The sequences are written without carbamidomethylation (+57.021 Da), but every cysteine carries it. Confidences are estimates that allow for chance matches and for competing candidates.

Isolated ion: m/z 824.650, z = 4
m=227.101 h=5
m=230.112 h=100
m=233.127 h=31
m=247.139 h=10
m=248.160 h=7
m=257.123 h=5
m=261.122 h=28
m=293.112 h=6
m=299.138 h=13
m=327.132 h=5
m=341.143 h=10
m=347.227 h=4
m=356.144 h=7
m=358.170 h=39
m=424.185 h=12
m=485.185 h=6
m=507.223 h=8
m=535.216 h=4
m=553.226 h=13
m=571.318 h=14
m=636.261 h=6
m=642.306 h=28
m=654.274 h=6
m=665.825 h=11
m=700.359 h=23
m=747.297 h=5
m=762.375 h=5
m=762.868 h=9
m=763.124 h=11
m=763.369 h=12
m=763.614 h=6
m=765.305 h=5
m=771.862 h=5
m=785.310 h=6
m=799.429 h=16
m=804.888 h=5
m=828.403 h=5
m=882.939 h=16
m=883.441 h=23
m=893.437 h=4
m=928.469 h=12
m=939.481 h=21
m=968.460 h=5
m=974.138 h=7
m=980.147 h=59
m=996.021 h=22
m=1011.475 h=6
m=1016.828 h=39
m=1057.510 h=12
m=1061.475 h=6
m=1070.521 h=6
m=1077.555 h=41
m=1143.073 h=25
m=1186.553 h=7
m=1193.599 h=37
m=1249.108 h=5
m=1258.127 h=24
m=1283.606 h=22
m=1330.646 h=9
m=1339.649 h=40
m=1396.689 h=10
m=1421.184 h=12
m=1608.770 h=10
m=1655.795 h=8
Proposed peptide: TQQPYYETMYILRPDIPEEEVESHVTK
Conf.: 99%
Modifications: none; Molecular formula: C147H223N35O49S; Matched intensity: 82%; Backbone bonds with an ion: 22 of 26
Identified fragments: 230.11 (b2), 980.15 (y24+++), 1077.56 (y18++), 1339.65 (y22++), 358.17 (b3), 1193.60 (y20++), 233.13 (int. PY-CO), 642.31 (y11++), 261.12 (int. PY), 1143.07 (y19++), 1258.13 (y21++), 700.36 (y6), 883.44 (y15++ M+1), 1283.61 (y11), 996.02 (y17++), 939.48 (y16++), 882.94 (y15++), 799.43 (y7), 571.32 (y5), 553.23 (int. PYYE), 299.14 (int. YY-CO), 424.19 (int. PYY), 1421.18 (y23++), 928.47 (y8), 1057.51 (y9), 1608.77 (y14), 1396.69 (y12), 341.14 (b3-NH3), 1330.65 (y22-H2O++), 248.16 (y2), 356.14 (int. PEE), 1186.55 (y10), 654.27 (int. PYYET), 485.19 (int. PEEE), 785.31 (int. PYYETM), 293.11 (int. YE), 804.89 (y14++), 1249.11 (y21-H2O++), 227.10 (int. PE), 257.12 (int. QQ), 327.13 (int. YY), 893.44 (y22+++), 347.23 (y3)

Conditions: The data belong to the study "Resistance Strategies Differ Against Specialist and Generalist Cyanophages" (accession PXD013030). Digestion: trypsin. The spectra come from Q Exactive, and fragmentation was by HCD.